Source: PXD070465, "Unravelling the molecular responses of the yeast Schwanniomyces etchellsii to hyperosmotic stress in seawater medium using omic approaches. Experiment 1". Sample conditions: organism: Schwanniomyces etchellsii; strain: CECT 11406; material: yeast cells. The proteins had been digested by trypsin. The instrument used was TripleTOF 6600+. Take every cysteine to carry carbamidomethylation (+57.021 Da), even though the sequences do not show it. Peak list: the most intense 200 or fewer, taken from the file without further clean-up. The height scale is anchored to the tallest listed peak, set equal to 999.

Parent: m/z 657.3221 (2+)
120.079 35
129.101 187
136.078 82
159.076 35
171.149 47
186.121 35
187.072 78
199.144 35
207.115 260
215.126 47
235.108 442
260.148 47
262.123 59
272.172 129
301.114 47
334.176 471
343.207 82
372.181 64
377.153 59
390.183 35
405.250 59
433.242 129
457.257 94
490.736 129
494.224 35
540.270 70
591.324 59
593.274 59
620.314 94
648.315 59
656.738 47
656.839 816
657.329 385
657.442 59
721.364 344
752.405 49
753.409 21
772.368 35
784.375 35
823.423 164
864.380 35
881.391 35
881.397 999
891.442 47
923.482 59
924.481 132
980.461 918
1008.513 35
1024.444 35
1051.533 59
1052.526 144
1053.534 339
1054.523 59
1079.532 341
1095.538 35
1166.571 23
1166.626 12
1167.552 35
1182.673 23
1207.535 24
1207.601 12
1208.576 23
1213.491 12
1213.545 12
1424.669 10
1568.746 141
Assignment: AYVVCTYNAPR (0.99)
Formula: C58H88N16O17S; Calculated mass: 1312.6234 Da; Intensity explained: 45%; Precursor neutral mass: 1312.630 Da; Residues whose order the peaks leave open: A1-Y2, P10-R11
Annotated peaks:
272.172 y2+
343.207 y3+
457.257 y4+
620.314 y5+
721.364 y6+
881.391 y7+
980.461 y8+
490.736 y8++
1079.532 y9+
540.270 y9++
235.108 b2+
334.176 b3+
433.242 b4+
593.274 b5+
207.115 a2+
405.250 a4+
648.315 parent-H2O++
171.149 int(VV-CO)
199.144 int(VV)
136.078 immonium Y